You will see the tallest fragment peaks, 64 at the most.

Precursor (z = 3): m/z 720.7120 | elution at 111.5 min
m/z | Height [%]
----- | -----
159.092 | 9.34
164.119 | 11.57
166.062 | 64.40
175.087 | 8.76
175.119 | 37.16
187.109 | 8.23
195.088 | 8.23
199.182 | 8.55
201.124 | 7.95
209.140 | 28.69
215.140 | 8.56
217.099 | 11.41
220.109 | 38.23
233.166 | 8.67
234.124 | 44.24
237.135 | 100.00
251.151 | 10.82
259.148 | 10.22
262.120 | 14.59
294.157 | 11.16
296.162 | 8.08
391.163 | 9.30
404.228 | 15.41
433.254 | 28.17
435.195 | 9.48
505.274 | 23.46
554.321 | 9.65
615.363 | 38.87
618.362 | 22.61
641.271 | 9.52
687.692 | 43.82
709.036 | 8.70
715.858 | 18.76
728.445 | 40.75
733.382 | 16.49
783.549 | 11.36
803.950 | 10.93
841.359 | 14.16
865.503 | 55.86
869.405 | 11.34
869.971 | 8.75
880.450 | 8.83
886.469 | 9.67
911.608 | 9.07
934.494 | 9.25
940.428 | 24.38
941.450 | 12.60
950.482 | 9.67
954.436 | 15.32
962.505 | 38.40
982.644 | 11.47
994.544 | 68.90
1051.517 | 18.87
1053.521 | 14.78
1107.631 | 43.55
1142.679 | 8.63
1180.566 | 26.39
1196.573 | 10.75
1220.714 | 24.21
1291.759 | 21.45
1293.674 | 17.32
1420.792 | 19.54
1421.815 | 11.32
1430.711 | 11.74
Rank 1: VHGEMSVEALIEHLNNLVR, 99%
Modifications: none
Order taken from the database: E4-M5, N15-V18
Peak labels: 175.12: y1 | 615.36: y5 | 728.45: y6 | 865.50: y7 | 433.25: y7 2+ | 994.54: y8 | 1107.63: y9 | 554.32: y9 2+ | 1220.71: y10 | 1291.76: y11 | 1420.79: y12 | 803.95: y14 2+ | 962.51: y17 2+ | 687.69: y18 3+ | 237.14: b2 | 294.16: b3 | 641.27: b6 | 435.20: b8 2+ | 940.43: b9 | 1053.52: b10 | 209.14: a2 | 187.11: internal SV | 195.09: internal HG | 251.15: internal HL
Probably co-isolated: NFELNIHLEGNFDLTGATR, charge 3, m/z 721.03; its peaks: 262.12: b2 | 391.16: b3 | 404.23: y4 | 505.27: y5 | 618.36: y6 | 733.38: y7 | 880.45: y8 | 1051.52: y10 | 1180.57: y11 | 1430.71: y13

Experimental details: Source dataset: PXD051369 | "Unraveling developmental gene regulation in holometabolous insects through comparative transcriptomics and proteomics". This one is from Bombyx mori. Conditions of this sample: material: whole animal; time: pupa, day 3 post-pupation; stage: pupa. The proteins had been digested by trypsin. Fragment spectra were generated by HCD and measured on Orbitrap Exploris 480.